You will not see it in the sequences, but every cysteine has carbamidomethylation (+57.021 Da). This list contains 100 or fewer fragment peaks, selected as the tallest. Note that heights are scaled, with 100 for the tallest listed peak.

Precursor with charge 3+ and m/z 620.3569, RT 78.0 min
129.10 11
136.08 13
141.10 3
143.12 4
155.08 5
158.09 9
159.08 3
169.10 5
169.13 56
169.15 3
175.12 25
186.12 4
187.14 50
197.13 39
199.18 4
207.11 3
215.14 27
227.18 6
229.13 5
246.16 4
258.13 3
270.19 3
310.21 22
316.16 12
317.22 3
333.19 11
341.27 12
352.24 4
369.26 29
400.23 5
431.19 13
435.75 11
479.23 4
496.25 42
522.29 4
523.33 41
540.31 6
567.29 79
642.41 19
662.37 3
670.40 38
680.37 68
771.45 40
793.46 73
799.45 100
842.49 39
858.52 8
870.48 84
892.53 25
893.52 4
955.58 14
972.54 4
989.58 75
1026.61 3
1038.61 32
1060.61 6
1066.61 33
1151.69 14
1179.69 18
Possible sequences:
- RLVPGFEAPVLLAYSAR | 0.99
PTMs: none
Formula: C87H139N23O22
Error: +1.3 ppm
Neutral mass: 1858.049 Da
Stretches of unproven order: R1-L2, P4-G5
What each peak is: 175.12 -> y1 +R; 246.16 -> y2 +A; 333.19 -> y3 +S; 496.25 -> y4 +Y; 567.29 -> y5 +A; 680.37 -> y6 +L; 793.46 -> y7 +L; 892.53 -> y8 +V; 989.58 -> y9 +P; 1060.61 -> y10 +A; 270.19 -> b2 +RL; 369.26 -> b3 +V; 523.33 -> b5 +PG; 670.40 -> b6 +F; 799.45 -> b7 +E; 400.23 -> b7^2; 870.48 -> b8 +A; 435.75 -> b8^2; 1066.61 -> b10 +PV; 1179.69 -> b11 +L; 158.09 -> y1-NH3; 229.13 -> y2-NH3; 316.16 -> y3-NH3; 479.23 -> y4-NH3; 972.54 -> y9-NH3; 522.29 -> y10-NH3^2; 352.24 -> b3-NH3; 341.27 -> a3; 642.41 -> a6; 771.45 -> a7; 842.49 -> a8; 1038.61 -> a10; 1151.69 -> a11; 141.10 -> int. AP-CO; 155.08 -> int. PG; 159.08 -> int. SA; 169.10 -> int. AP; 169.13 -> int. VP-CO; 197.13 -> int. VP; 199.18 -> int. LL-CO; 227.18 -> int. LL; 310.21 -> int. LVP; 431.19 -> int. PGFE; 136.08 -> imm Y

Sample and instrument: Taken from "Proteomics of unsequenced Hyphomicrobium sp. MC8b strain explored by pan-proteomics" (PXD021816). Species of origin: Hyphomicrobium sp. MC8b. Conditions of this sample: strain: MC8b; material: cells; medium: mineral minimal medium; time: exponential phase; genome: PRJEB40967. The peptides result from digestion with trypsin. MS/MS acquired on Q Exactive HF.